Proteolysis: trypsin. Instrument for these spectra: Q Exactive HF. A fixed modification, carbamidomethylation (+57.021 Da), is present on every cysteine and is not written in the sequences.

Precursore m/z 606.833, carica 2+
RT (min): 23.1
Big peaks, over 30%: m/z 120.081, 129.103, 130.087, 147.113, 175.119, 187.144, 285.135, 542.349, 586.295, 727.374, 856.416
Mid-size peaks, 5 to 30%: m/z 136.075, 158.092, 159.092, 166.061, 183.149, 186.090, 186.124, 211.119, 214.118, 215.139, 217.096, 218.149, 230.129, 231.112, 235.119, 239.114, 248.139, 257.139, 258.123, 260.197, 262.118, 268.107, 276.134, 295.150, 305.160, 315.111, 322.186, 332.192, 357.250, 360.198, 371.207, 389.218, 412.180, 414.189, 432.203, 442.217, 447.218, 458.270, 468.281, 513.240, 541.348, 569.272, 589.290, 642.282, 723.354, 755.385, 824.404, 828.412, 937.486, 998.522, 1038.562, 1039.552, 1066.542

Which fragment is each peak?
[(129.103, "y1-H2O"), (130.087, "y1-NH3"), (147.113, "y1"), (187.144, "a2"), (215.139, "b2"), (260.197, "y2"), (357.250, "y3"), (458.270, "b4"), (468.281, "y4-H2O"), (727.374, "b7"), (856.416, "b8"), (998.522, "y9")]

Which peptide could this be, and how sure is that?
- TISRPGDEPLK, secure, 99%

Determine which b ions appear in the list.
b2, b4, b7 and b8.

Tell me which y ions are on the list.
y1, y2, y3 and y9.

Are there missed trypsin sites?
There are none.